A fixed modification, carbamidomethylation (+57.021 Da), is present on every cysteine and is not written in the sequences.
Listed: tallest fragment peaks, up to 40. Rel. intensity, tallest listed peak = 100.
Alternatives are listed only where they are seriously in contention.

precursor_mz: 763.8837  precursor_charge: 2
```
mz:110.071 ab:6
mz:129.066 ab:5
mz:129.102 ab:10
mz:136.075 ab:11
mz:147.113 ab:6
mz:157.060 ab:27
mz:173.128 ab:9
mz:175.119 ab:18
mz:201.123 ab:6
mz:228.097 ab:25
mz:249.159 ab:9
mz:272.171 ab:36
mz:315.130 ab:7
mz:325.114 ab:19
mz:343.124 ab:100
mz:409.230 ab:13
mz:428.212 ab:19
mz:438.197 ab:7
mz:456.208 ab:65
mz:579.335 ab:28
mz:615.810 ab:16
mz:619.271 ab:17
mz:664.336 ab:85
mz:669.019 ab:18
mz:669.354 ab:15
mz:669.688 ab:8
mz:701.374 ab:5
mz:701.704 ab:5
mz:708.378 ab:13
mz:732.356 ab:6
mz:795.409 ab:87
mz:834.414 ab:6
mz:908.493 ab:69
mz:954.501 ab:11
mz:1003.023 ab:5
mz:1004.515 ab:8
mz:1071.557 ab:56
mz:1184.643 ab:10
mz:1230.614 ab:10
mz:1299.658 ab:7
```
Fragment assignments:
175.119: y1 +R
272.171: y2 +P
409.230: y3 +H
579.335: y5 +GL
708.378: y6 +E
795.409: y7 +S
908.493: y8 +I
1071.557: y9 +Y
1184.643: y10 +L
1299.658: y11 +D
157.060: b1 +[+27.9949]-Q
228.097: b2 +A
343.124: b3 +D
456.208: b4 +L
619.271: b5 +Y
732.356: b6 +I
325.114: b3-H2O
438.197: b4-H2O
129.066: a1
315.130: a3
428.212: a4
173.128: int IS-CO
201.123: int IS
110.071: imm(H)
136.075: imm(Y)
Call: [+27.9949]-QADLYISEGLHPR, 90%
Modified residues: formylation on the N-terminus | Molecular formula: C67H103N19O22 | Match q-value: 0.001 | Neutral mass: 1525.753 Da

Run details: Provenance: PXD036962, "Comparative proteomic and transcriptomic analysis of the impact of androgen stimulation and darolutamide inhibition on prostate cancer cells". The sample under study is from Homo sapiens. The sample: strain: VCaP; material: prostate cancer cell line. Digestion enzyme: trypsin. Instrument and fragmentation method: Q Exactive Plus, HCD.